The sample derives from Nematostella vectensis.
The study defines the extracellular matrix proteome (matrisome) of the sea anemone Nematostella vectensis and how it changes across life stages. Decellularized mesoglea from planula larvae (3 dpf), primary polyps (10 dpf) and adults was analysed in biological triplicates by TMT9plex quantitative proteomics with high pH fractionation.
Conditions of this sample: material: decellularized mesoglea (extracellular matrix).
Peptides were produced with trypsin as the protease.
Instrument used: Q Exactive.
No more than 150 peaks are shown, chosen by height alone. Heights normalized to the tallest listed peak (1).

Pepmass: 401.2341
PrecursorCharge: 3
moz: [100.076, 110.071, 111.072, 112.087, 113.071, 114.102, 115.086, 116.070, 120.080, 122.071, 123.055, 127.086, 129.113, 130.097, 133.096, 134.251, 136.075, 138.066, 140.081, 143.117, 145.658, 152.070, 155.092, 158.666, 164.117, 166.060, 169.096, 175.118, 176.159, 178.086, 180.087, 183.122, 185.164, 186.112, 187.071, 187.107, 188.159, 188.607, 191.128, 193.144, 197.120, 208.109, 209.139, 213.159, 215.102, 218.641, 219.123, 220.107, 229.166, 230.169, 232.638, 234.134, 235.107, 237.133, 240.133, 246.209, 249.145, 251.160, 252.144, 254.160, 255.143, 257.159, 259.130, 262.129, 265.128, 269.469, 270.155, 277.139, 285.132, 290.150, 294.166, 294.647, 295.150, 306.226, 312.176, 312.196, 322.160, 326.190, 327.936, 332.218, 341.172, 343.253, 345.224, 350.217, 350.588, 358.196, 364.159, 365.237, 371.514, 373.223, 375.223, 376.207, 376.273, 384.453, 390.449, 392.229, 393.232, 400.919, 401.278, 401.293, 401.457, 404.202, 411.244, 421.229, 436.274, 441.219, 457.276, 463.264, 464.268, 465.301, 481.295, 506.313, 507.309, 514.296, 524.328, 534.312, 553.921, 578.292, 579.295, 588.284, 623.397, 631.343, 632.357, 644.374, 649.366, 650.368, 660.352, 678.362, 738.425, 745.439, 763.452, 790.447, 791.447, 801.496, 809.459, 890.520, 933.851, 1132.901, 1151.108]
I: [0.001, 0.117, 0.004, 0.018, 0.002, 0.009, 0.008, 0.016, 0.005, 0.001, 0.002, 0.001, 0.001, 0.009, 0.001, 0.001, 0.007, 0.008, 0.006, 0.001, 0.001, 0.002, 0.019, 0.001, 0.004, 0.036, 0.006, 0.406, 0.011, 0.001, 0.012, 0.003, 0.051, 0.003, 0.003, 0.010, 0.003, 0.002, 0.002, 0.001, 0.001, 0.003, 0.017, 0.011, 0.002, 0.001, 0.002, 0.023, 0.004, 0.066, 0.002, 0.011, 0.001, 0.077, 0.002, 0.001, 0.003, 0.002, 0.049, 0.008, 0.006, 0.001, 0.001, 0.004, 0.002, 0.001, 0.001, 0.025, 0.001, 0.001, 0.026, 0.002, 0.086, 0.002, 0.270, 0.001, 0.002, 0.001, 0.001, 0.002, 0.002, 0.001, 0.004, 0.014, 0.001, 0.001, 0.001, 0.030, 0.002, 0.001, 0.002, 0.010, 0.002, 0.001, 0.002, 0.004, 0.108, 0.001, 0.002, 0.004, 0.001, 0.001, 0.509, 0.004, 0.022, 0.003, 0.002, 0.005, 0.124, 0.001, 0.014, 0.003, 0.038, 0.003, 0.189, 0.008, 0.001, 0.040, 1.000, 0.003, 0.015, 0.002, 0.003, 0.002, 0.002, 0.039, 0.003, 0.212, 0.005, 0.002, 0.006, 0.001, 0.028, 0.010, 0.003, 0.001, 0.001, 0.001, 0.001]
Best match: (tmt)-YADVIVHR (almost certain)
Molecular formula: C52[13C]4H89N14[15N]O14
Calculated mass: 1200.6818 Da
Share of listed intensity explained: 86%
Neutral mass: 1200.680 Da
Residues whose order the peaks leave open: none
Assignments: imm(H) at 110.071, imm(R-17) at 112.087, imm(R) at 129.113, imm(Y) at 136.075, y1 at 175.118, int VI-28 at 185.164, int AD at 187.071, int DV-28 at 187.107, int VH-28 at 209.139, int VI at 213.159, int DV at 215.102, cleaved tag at 230.169, int VH at 237.133, y2-18 at 294.166, y2-17 at 295.150, y2 at 312.176, int IVH at 350.217, a1 at 365.237, b1 at 393.232, y3 at 411.244, a2 at 436.274, b2 at 464.268, y4 at 524.328, b3 at 579.295, y5 at 623.397, a4 at 650.368, b4-18 at 660.352, b4 at 678.362, y6 at 738.425, a5 at 763.452, b5 at 791.447, y7 at 809.459, b6 at 890.520